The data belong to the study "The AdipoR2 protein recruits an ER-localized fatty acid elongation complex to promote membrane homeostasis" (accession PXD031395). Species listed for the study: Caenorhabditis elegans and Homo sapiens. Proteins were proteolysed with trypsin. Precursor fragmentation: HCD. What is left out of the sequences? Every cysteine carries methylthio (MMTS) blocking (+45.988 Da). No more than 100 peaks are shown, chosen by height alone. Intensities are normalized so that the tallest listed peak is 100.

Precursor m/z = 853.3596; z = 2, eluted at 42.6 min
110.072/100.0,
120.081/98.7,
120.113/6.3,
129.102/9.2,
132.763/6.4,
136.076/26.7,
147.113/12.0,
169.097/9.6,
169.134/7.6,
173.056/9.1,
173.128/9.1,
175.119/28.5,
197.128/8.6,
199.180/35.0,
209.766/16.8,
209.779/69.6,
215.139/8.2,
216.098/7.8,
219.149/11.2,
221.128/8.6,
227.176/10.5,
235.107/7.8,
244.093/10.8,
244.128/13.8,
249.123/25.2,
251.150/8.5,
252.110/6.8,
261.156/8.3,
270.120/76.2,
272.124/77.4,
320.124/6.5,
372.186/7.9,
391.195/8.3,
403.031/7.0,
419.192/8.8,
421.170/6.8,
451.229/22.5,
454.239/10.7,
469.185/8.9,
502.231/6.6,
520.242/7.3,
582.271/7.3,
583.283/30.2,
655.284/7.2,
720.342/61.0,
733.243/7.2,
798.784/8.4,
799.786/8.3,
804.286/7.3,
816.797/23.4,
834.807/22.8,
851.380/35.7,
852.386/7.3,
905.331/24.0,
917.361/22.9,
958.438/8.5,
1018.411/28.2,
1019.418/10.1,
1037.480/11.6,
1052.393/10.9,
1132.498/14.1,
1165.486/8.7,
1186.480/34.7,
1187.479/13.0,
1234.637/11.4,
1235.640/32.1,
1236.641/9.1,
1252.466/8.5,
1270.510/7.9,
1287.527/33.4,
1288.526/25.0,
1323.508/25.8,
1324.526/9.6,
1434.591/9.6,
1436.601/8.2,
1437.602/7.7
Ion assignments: 270.120 -> y2 +HN, 454.239 -> y4 +AL, 583.283 -> y5 +E, 720.342 -> y6 +H, 851.380 -> y7 +M, 1037.480 -> y9 +SV, 1186.480 -> y10 +C, 1287.527 -> y11 +T, 1434.591 -> y12 +F, 173.056 -> b2 +GD, 272.124 -> b3 +V, 419.192 -> b4 +F, 520.242 -> b5 +T, 1323.508 -> b12, 1436.601 -> b13 +L, 252.110 -> y2-H2O, 1270.510 -> y11-NH3, 502.231 -> b5-H2O, 244.128 -> a3, 391.195 -> a4, 221.128 -> internal FT-CO, 249.123 -> internal FT, 251.150 -> internal LH, 451.229 -> internal HEAL, 469.185 -> internal MHEA, 110.072 -> immonium H, 120.081 -> immonium F, 852.386 -> y7 M+1, 1187.479 -> y10 M+1, 1288.526 -> y11 M+1, 1437.602 -> b13 M+1
Leading candidate: GDVFTCSVMHEALHN [confident, 99%]
PTMs: only the fixed ones
Molecular formula: C71H108N20O23S3
Monoisotopic mass: 1704.7058 Da
Error: -0.7 ppm
Cleavages seen: 11 of 14
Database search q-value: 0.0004